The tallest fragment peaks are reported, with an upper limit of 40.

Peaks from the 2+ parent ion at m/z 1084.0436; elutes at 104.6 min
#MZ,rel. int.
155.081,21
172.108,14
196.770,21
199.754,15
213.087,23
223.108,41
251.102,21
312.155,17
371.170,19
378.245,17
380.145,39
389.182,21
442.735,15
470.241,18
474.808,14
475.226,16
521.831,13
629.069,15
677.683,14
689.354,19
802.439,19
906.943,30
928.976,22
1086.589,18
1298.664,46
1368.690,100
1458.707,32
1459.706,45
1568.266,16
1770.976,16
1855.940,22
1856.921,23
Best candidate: DPVPGFSVPAAEHSTITAWGK
Confidence in the match: 60%
Neutral mass: 2166.073 Da
Peak assignments:
b2 213.09
b3 312.16
internal-PGFS 389.18
y13 1368.69
y18 1855.94

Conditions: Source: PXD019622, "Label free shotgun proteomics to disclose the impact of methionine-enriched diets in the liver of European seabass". The sample originates from Dicentrarchus labrax. Experimental condition: material: liver; time: 85 days of feeding. Enzymatic digestion was performed using trypsin. MS instrument: Q Exactive.